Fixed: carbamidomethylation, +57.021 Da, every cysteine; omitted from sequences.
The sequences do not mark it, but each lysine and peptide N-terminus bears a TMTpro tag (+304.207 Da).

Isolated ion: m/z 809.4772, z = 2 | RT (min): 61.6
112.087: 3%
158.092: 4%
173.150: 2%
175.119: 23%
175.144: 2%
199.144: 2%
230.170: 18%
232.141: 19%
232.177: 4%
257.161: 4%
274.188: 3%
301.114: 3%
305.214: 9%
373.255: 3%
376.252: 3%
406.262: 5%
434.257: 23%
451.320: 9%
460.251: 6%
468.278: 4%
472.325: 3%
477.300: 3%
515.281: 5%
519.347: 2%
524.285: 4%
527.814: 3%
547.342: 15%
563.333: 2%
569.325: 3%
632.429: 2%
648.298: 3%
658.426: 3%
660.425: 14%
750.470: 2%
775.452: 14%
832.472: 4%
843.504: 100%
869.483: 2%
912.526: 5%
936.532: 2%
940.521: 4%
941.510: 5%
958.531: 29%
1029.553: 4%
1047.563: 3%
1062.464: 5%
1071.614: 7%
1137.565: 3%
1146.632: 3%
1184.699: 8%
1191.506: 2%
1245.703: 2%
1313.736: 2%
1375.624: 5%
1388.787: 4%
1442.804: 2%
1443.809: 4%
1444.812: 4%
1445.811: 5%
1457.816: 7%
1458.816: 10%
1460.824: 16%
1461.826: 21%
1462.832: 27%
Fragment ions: 305.21: tag ion, 451.32: y1, 460.25: y6-NH3^2, 468.28: b1, 563.33: y2-NH3, 569.33: b2, 750.47: y4, 936.53: y6
Peptide: YTLGEGLEK, probability 75% / ELLSSSPAQLLR, probability 5%

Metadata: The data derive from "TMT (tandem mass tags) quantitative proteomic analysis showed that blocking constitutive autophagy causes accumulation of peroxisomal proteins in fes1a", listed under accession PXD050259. Taxonomy: Arabidopsis thaliana. Nine-day-old seedlings were lysed in SDT buffer, digested with trypsin by FASP, and 100 µg peptides per sample were TMT-labelled. The pooled peptides were fractionated and analysed by LC-MS/MS on a Q Exactive HF. Experimental condition: material: seedlings; medium: MS solid medium. Digestion was done with trypsin. Instrument used: Q Exactive HF. Fragmentation used: HCD.